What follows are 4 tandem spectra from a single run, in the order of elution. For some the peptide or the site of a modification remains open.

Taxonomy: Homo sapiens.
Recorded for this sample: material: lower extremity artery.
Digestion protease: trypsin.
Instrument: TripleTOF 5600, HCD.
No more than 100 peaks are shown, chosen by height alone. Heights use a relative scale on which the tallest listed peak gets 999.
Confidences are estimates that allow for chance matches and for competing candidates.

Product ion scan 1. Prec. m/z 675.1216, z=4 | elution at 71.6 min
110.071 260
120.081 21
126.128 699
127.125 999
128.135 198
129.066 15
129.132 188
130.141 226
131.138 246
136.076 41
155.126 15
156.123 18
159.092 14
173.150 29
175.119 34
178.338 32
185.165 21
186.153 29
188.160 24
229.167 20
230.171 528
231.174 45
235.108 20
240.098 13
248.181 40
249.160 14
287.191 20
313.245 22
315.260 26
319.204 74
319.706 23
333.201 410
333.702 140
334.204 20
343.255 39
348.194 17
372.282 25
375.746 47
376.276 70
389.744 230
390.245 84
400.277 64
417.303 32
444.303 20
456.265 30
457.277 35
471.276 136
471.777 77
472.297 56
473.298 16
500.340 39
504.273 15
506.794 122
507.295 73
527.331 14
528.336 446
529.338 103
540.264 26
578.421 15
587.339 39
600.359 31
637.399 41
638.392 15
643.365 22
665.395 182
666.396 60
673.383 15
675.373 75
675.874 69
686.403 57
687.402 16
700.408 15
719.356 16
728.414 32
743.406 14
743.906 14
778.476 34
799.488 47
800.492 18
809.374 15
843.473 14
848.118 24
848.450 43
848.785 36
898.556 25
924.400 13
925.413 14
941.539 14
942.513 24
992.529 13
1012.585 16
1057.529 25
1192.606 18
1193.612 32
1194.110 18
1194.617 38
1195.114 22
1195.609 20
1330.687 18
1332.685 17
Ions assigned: 127.13 is reporter ion, 126.13 is reporter ion, 230.17 is cleaved tag, 131.14 is reporter ion, 130.14 is reporter ion, 128.14 is reporter ion, 129.13 is reporter ion, 376.28 is y1, 472.30 is b2, 231.17 is cleaved tag 13C, 343.26 is b1, 728.41 is b4, 600.36 is b3, 315.26 is a1, 1057.53 is b7, 942.51 is b6, 444.30 is a2, 473.30 is b2 13C
Top hit: (+229.16)-LEQQVDDLEGSLEQEK(+229.16)K(+229.16) plus a sodium ion in place of a proton (+21.982 Da), site not determined 0.40

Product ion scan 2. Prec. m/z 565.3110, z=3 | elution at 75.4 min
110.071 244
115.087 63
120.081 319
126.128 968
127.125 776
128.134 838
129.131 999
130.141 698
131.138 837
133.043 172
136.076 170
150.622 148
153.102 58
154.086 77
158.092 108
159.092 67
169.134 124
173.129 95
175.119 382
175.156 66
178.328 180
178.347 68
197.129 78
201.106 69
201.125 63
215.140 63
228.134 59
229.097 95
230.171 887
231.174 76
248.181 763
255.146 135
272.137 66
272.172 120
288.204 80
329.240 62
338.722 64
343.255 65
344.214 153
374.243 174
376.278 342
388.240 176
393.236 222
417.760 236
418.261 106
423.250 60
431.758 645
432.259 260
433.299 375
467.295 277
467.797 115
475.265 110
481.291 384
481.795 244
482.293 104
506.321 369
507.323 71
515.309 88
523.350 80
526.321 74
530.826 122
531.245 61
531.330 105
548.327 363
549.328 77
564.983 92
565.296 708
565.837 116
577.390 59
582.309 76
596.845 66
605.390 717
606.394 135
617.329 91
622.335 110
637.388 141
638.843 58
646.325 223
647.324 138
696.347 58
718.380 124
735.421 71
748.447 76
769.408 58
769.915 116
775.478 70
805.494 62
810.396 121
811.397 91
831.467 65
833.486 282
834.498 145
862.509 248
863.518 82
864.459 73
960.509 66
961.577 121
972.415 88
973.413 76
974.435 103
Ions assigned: 129.13 is reporter ion, 126.13 is reporter ion, 230.17 is cleaved tag, 128.13 is reporter ion, 131.14 is reporter ion, 127.13 is reporter ion, 130.14 is reporter ion, 481.29 is y8 2+, 175.12 is y1, 481.80 is y8 2+ 13C, 388.24 is y6 2+, 133.04 is imm(C(cam)), 961.58 is y8, 158.09 is y1-NH3, 482.29 is y8 2+ 13C2, 617.33 is b4, 288.20 is y2, 231.17 is cleaved tag 13C, 775.48 is y6, 329.24 is b1
Top hit: (+229.16)-VAC(+57.02)GDSVLARM(+15.99)LR picked at isotope +1 0.50

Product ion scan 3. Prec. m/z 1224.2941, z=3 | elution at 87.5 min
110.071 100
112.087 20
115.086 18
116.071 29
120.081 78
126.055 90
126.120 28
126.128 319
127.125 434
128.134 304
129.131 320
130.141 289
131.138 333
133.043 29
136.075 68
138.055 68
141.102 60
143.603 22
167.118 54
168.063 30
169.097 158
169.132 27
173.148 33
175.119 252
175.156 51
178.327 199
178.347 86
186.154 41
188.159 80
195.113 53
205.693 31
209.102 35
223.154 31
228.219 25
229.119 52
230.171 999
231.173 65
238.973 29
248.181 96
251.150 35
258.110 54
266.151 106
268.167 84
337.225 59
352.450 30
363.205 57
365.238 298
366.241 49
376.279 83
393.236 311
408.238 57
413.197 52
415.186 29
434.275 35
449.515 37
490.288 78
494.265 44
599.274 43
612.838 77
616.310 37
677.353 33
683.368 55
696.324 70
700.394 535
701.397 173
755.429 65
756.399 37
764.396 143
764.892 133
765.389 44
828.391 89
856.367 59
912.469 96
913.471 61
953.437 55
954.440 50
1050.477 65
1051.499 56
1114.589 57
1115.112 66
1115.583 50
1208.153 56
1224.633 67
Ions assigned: 230.17 is cleaved tag, 700.39 is y6, 127.13 is reporter ion, 131.14 is reporter ion, 129.13 is reporter ion, 126.13 is reporter ion, 393.24 is b1, 128.13 is reporter ion, 365.24 is a1, 130.14 is reporter ion, 175.12 is y1, 701.40 is y6 13C, 764.40 is y14 2+, 764.89 is y14 2+ 13C, 266.15 is int PPA, 110.07 is imm(H), 912.47 is y8, 268.17 is int PAV, 120.08 is imm(F), 490.29 is b2, 612.84 is y11 2+, 136.08 is imm(Y), 755.43 is b5, 231.17 is cleaved tag 13C, 913.47 is y8 13C, 1114.59 is y20 2+, 363.21 is int PPPA, 408.24 is y3-NH3, 683.37 is y6-NH3, 258.11 is int DAA, 413.20 is int GFAH, 366.24 is a1 13C, 765.39 is y14 2+ 13C2, 494.27 is int PPAVE, 677.35 is y12 2+, 126.12 is reporter ion, 112.09 is imm(R-NH3)
Top hit: (+229.16)-YPPPAVESDAADIVFLIDSSEGVRPDGFAHIR picked at isotope +1 0.90
Protein: Collagen alpha-3(VI) chain (COL6A3, P12111)
Position in protein: 1425-1456

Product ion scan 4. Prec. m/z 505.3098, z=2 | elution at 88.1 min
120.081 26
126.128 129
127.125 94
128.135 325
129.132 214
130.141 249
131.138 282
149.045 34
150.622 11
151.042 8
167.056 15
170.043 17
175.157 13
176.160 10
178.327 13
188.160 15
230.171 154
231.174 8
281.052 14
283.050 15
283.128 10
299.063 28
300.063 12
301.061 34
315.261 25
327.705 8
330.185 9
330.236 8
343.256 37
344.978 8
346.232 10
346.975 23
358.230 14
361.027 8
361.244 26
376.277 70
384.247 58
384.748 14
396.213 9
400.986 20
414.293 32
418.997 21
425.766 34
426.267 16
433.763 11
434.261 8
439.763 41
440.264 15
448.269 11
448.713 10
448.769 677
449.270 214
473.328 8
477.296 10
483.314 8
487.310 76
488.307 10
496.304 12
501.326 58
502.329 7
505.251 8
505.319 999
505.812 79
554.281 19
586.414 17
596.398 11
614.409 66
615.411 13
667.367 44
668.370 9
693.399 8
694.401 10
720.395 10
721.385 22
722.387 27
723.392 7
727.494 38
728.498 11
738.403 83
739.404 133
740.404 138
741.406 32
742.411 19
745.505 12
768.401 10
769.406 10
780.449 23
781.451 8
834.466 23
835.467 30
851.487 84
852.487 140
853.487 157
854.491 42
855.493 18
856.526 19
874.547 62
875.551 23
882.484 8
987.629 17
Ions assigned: 128.14 is reporter ion, 131.14 is reporter ion, 130.14 is reporter ion, 129.13 is reporter ion, 230.17 is cleaved tag, 126.13 is reporter ion, 127.13 is reporter ion, 614.41 is b4, 501.33 is b3, 667.37 is y6, 727.49 is b5, 343.26 is b1, 414.29 is b2, 315.26 is a1, 586.41 is a4, 615.41 is b4 13C, 496.30 is parent-H2O 2+, 728.50 is b5 13C, 596.40 is b4-H2O, 283.13 is y2, 396.21 is y3, 668.37 is y6 13C, 483.31 is b3-H2O, 231.17 is cleaved tag 13C, 473.33 is a3, 502.33 is b3 13C
Top hit: (+229.16)-LASLIEI plus a sodium ion in place of a proton (+21.982 Da), site not determined 0.40